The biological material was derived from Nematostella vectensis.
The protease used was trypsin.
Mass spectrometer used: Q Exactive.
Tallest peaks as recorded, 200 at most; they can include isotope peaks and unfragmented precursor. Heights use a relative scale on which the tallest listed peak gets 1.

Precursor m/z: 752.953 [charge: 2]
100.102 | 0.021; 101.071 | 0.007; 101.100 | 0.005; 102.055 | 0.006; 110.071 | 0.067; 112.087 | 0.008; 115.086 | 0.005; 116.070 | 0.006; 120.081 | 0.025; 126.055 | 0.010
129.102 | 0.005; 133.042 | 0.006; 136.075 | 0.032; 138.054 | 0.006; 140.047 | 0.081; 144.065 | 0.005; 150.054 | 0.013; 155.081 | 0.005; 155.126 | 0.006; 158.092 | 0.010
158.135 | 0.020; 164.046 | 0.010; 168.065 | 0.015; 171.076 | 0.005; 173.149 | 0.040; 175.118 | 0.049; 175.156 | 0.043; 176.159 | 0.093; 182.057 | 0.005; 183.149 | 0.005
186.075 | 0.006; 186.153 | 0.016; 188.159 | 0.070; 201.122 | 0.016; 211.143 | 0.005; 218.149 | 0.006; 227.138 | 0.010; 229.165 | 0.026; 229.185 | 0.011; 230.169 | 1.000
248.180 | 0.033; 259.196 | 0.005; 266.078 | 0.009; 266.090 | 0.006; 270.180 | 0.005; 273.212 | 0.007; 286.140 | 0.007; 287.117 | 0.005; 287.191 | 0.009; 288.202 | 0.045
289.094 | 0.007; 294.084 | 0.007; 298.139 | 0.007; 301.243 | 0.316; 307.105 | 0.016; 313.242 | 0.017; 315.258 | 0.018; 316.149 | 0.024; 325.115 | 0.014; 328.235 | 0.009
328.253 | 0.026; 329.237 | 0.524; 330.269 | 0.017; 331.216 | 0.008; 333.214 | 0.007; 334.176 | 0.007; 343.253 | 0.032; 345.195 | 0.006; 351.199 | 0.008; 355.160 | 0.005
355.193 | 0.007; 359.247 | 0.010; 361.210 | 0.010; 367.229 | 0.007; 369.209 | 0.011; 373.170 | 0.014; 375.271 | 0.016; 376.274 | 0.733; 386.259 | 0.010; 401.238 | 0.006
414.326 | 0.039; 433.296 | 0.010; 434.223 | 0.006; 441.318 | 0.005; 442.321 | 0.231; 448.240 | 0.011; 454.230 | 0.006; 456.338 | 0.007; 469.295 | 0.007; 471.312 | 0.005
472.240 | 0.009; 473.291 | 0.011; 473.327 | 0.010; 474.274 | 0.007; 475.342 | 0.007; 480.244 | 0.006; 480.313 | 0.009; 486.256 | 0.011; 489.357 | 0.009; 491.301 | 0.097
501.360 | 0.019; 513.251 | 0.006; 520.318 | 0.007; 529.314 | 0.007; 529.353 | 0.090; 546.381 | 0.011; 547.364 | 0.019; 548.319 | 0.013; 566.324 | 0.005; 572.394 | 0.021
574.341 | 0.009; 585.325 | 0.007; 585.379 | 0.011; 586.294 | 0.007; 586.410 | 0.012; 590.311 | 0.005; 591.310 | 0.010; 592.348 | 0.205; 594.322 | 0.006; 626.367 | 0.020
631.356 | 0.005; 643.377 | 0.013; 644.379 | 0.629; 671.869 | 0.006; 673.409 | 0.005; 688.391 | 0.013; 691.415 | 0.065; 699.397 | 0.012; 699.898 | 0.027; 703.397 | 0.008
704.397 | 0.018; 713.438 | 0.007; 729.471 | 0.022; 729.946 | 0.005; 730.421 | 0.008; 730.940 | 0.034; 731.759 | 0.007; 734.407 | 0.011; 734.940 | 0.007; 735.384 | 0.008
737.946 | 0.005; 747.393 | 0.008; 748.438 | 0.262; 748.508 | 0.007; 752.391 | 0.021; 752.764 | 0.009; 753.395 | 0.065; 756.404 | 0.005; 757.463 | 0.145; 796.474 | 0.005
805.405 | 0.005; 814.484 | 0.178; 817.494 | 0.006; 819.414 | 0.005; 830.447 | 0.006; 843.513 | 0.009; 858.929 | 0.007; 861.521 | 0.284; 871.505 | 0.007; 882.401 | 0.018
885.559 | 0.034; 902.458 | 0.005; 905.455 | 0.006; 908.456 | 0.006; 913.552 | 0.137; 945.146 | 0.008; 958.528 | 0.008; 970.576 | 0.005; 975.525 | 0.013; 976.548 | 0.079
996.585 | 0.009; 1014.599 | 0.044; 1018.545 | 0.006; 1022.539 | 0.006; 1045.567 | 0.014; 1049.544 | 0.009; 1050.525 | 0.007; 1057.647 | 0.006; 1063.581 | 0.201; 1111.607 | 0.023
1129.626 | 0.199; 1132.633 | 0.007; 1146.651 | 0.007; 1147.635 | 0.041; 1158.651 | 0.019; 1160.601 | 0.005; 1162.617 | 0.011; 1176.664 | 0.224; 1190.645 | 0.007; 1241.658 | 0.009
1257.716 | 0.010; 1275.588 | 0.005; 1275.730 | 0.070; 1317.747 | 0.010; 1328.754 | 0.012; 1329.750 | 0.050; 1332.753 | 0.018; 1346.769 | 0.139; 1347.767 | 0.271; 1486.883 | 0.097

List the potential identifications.
[TMT6plex]-VLSDIGVTDK[TMT6plex]
Confidence in the match: 0.99
Other candidates: none

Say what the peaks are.
y1 (376.274), y2 (491.301), y3 (592.348), y4 (691.415), y5 (748.438), y6 (861.521), y7 (976.548), y8 (1063.581), y9 (1176.664), b1 (329.237), b2 (442.321), b3 (529.353), b4 (644.379), b5 (757.463), b6 (814.484), b7 (913.552), b8 (1014.599), b9 (1129.626), y1-NH3 (359.247), y2-H2O (473.291), y2-NH3 (474.274), y3-H2O (574.341), y4-H2O (673.409), y5-H2O (730.421), y6-H2O (843.513), y8-H2O (1045.567), y9-H2O (1158.651), b4-H2O (626.367), b6-H2O (796.474), b8-H2O (996.585), b9-H2O (1111.607), a1 (301.243), a2 (414.326), a3 (501.360), a5 (729.471), a7 (885.559), internal LS (201.122), internal IGV (270.180), internal DIG (286.140), internal LSD-H2O (298.139), internal LSD (316.149), internal SDIG (373.170), cleaved tag (230.169)

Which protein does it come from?
Protein disulfide-isomerase (NEMVEDRAFT_v1g218982, A7SXD7), residues 299 to 308.